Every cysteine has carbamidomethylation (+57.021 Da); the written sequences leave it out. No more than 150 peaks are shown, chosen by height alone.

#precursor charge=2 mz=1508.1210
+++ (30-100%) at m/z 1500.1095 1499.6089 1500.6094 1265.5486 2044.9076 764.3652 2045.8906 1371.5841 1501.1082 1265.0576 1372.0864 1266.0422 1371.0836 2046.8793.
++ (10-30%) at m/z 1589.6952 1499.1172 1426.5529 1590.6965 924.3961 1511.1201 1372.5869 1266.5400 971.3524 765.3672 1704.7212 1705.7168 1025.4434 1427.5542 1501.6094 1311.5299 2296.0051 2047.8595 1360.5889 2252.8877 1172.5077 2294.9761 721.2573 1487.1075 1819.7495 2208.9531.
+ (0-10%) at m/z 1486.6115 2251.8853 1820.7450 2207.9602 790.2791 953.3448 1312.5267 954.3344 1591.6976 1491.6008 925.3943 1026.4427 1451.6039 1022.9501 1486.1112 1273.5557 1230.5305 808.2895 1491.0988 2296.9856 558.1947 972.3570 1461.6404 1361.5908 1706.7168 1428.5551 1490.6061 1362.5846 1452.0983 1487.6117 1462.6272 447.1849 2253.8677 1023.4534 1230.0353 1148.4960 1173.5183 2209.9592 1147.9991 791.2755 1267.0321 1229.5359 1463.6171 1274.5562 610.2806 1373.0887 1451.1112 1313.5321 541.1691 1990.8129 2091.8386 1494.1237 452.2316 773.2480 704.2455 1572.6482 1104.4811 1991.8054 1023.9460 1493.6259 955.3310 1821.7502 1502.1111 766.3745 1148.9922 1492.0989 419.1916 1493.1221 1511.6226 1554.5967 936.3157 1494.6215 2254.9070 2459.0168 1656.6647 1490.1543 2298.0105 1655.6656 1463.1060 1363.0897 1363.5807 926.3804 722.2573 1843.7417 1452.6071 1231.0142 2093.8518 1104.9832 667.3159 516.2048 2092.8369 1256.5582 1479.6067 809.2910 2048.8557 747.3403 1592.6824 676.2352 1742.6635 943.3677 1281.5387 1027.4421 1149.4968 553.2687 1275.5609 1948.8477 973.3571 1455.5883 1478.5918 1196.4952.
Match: NCPDAYSYPKDDQTSTFTCPGGTNYR
Estimated probability: 0.90
Modified residues: only the fixed ones; Molecular formula: C127H183N35O47S2; Matched intensity: 80%; Measured neutral mass: 3014.227 Da
Interpreted peaks: 447.1849 = int(PDAY); 541.1691 = b5-NH3; 553.2687 = y4; 558.1947 = b5; 667.3159 = y6; 721.2573 = b6; 722.2573 = b6+i; 747.3403 = y7-NH3; 764.3652 = y7; 765.3672 = y7+i; 766.3745 = y7+2i; 790.2791 = b7-H2O; 791.2755 = b7-H2O+i; 808.2895 = b7; 809.2910 = b7+i; 924.3961 = y8; 925.3943 = y8+i; 953.3448 = b8-H2O; 954.3344 = b8-NH3; 955.3310 = b8-NH3+i; 971.3524 = b8; 972.3570 = b8+i; 973.3571 = b8+2i; 1022.9501 = y18^2; 1023.4534 = y18^2+i; 1023.9460 = y18^2+2i; 1025.4434 = y9; 1026.4427 = y9+i; 1027.4421 = y9+2i; 1104.4811 = y19^2; 1104.9832 = y19^2+i; 1147.9991 = y20^2; 1148.4960 = y20^2+i; 1148.9922 = y20^2+2i; 1149.4968 = y20^2+3i; 1172.5077 = y10; 1173.5183 = y10+i; 1196.4952 = b10; 1229.5359 = y21^2; 1230.0353 = y21^2+i; 1230.5305 = y21^2+2i; 1265.0576 = y22^2; 1265.5486 = y22^2+i; 1266.0422 = y22^2+2i; 1266.5400 = y22^2+3i; 1273.5557 = y11; 1274.5562 = y11+i; 1275.5609 = y11+2i; 1311.5299 = b11; 1312.5267 = b11+i; 1313.5321 = b11+2i; 1360.5889 = y12; 1361.5908 = y12+i; 1362.5846 = y12+2i; 1363.5807 = y12+3i; 1371.0836 = y24^2; 1371.5841 = y24^2+i; 1372.0864 = y24^2+2i; 1372.5869 = y24^2+3i; 1426.5529 = b12; 1427.5542 = b12+i; 1428.5551 = b12+2i; 1451.1112 = y25^2; 1451.6039 = y25^2+i; 1452.0983 = y25^2+2i; 1452.6071 = y25^2+3i; 1461.6404 = y13; 1499.1172 = prec-H2O^2; 1499.6089 = prec-NH3^2; 1500.1095 = prec-NH3^2+i; 1500.6094 = prec-NH3^2+2i; 1501.1082 = prec-NH3^2+3i; 1554.5967 = b13; 1572.6482 = y14-NH3; 1589.6952 = y14; 1590.6965 = y14+i; 1591.6976 = y14+2i; 1655.6656 = b14; 1656.6647 = b14+i; 1704.7212 = y15; 1705.7168 = y15+i; 1706.7168 = y15+2i; 1819.7495 = y16; 1820.7450 = y16+i; 1821.7502 = y16+2i; 1843.7417 = b16; 1990.8129 = b17; 1991.8054 = b17+i; 2044.9076 = y18; 2091.8386 = b18; 2092.8369 = b18+i; 2093.8518 = b18+2i; 2207.9602 = y19; 2208.9531 = y19+i; 2209.9592 = y19+2i; 2251.8853 = b19; 2252.8877 = b19+i; 2294.9761 = y20

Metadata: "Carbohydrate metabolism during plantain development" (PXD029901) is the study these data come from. Sample from Musa AAB Group. Cleaved with trypsin. Mass spectrometer: Q Exactive.